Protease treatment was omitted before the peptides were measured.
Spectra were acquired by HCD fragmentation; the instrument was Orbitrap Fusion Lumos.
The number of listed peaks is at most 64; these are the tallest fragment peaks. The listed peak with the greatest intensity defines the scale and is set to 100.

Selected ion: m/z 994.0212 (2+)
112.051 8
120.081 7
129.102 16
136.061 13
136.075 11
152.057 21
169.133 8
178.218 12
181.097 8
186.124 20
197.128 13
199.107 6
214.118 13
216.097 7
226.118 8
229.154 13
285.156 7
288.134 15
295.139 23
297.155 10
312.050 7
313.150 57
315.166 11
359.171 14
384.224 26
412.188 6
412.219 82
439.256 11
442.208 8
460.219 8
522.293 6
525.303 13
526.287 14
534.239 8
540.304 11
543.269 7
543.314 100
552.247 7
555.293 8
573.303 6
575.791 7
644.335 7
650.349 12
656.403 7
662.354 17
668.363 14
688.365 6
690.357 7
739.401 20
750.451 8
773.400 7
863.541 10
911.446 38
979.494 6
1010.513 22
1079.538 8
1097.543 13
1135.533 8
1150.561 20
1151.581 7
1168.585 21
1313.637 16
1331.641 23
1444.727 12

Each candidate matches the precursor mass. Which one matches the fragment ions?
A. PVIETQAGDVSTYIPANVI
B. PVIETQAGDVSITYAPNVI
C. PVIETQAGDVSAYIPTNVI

C, i.e. PVIETQAGDVSAYIPTNVI. The number of matched b and y ions is 8 for A, 8 for B and 13 for C.

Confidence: firm, 99%
Matched peaks:
| m/z | ion |
|---|---|
| 543.314 | y5 |
| 412.219 | internal PTNV |
| 313.150 | internal PTN |
| 911.446 | b9 |
| 1331.641 | b13 |
| 295.139 | internal PTN-H2O |
| 1010.513 | b10 |
| 1168.585 | b12 |
| 739.401 | b7 |
| 1150.561 | b12-H2O |
| 186.124 | internal NV-CO |
| 1313.637 | b13-H2O |
| 668.363 | b6 |
| 526.287 | y5-NH3 |
| 525.303 | y5-H2O |
| 1097.543 | b11 |
| 197.128 | b2 |
| 214.118 | internal NV |
| 1444.727 | b14 |
| 650.349 | b6-H2O |
| 439.256 | b4 |
| 540.304 | b5 |
| 315.166 | internal TNV |
| 136.075 | imm(Y) |
| 297.155 | internal TNV-H2O |
| 169.133 | a2 |
| 181.097 | internal PT-H2O |
| 1079.538 | b11-H2O |
| 216.097 | internal TN |
| 656.403 | y6 |
| 199.107 | internal PT |
| 522.293 | b5-H2O |